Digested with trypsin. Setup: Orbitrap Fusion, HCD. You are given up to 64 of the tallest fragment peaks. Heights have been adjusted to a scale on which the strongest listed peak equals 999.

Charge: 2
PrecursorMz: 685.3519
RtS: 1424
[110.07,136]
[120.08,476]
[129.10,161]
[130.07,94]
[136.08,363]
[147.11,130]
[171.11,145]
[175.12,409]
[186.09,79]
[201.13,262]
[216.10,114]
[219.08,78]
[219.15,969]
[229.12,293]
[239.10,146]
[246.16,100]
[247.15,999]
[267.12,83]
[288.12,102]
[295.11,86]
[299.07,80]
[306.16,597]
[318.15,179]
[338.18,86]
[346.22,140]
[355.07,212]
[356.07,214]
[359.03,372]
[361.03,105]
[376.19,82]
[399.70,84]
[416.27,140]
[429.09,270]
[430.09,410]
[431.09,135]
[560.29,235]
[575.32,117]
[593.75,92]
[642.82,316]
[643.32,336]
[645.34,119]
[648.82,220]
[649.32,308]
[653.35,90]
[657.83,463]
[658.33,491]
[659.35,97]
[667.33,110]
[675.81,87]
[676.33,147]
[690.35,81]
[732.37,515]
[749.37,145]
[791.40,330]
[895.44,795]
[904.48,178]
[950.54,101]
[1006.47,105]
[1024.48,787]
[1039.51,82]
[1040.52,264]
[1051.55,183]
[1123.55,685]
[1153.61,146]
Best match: VFVEYSNDQIR
Conf.: high
Modified residues: none
Chemical formula: C61H92N16O20
Calculated monoisotopic mass: 1368.6674 Da
Share of listed intensity explained: 45%
Observed mass: 1368.689 Da
Fragment matches: 247.15 = b2 | 219.15 = a2 | 895.44 = y7 | 1024.48 = y8 | 1123.55 = y9 | 732.37 = y6 | 120.08 = F immonium | 175.12 = y1 | 136.08 = Y immonium | 229.12 = internal-VE | 201.13 = internal-VE-CO | 416.27 = y3 | 346.22 = b3 | 645.34 = y5 | 1006.47 = y8-H2O | 376.19 = internal-FVE